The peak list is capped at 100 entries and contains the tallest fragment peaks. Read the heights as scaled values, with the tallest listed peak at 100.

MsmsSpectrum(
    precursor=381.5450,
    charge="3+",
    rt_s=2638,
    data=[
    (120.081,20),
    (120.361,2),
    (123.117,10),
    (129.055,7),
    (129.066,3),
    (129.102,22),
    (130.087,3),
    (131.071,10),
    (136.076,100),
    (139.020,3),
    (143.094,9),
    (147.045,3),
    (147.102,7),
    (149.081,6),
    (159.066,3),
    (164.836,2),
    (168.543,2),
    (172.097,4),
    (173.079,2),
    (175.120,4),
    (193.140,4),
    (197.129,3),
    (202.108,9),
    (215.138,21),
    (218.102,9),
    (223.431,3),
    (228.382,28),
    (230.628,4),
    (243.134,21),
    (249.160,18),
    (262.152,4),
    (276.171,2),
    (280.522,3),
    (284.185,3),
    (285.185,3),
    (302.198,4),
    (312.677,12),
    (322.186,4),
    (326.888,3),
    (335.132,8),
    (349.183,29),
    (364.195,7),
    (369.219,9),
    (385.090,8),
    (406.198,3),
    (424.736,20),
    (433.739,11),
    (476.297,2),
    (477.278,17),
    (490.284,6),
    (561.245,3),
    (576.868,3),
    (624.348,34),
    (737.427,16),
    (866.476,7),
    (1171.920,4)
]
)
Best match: YIEIFKSSR
How sure: 99%
Modified residues: none
Elemental formula: C53H83N13O15
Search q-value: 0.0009
Measured neutral mass: 1141.613 Da
Residues the ladder does not order: none
Marked peaks: y1+ 175.120, y2+ 262.152, y3+ 349.183, y4+ 477.278, y5+ 624.348, y5++ 312.677, y6+ 737.427, y6++ 369.219, y7+ 866.476, y7++ 433.739, y8++ 490.284, b3+ 406.198, y4-NH3++ 230.628, y7-H2O++ 424.736, a2+ 249.160, IE-CO internal 215.138, IE internal 243.134, FK internal 276.171, imm F 120.081, imm Y 136.076

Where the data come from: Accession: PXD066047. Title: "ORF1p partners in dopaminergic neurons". The study covers Homo sapiens and Mus musculus. Experimental condition: material: differentiated dopaminergic neurons. The protease used was trypsin. Instrument: Orbitrap Exploris 480; fragmentation: HCD.